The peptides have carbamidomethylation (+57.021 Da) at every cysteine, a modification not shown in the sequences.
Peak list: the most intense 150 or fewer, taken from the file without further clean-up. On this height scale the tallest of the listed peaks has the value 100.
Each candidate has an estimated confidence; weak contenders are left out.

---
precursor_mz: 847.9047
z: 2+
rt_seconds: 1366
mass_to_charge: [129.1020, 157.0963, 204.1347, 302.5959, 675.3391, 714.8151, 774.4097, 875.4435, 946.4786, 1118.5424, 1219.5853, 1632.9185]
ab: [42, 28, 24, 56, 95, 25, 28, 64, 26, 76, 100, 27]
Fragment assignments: 129.1020 a2, 157.0963 b2, 204.1347 y2, 675.3391 y6, 774.4097 y7, 875.4435 y8, 946.4786 y9, 1118.5424 y11, 1219.5853 y12
Shortlist:
- GVATM[Oxidation]TGDATVNQQTGK	99%
Theoretical neutral mass: 1693.7941 Da
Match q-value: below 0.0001
Observed mass: 1693.795 Da

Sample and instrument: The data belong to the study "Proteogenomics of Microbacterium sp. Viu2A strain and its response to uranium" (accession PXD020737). The specimen is from Microbacterium sp. Sample details: strain: Viu2A. The digesting enzyme was trypsin. The instrument in this experiment was Q Exactive HF.